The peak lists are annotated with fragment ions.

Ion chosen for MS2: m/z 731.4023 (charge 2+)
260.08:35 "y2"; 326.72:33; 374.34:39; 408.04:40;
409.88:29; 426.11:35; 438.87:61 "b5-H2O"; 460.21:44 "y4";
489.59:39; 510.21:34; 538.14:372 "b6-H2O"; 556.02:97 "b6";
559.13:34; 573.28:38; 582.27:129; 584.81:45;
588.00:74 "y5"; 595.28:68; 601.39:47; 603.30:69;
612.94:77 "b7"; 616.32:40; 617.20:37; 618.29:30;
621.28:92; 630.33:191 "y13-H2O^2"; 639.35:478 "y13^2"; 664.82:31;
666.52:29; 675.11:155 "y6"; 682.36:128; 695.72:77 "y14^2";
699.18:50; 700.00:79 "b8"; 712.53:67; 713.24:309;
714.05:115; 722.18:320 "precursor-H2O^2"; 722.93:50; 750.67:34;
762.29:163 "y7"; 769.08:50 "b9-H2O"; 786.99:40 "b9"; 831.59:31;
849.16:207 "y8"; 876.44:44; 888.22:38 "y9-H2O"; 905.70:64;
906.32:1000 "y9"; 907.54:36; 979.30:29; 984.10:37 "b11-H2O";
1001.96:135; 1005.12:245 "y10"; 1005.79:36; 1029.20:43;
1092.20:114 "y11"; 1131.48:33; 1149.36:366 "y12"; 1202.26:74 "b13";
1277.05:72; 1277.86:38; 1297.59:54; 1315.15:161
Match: ALQGSVGSSSQSLLK
ID confidence: confident, 99%
Also possible: none in contention
Molecular formula: C61H108N18O23
Cleavages seen: 12 of 14
Taxon: Trichococcus patagoniensis
Observed mass: 1460.790 Da

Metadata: Source organism: Trichococcus patagoniensis. Proteolysis was carried out with trypsin. Acquisition: CID on LTQ Orbitrap. Expect fragment mass errors of up to 0.5 m/z.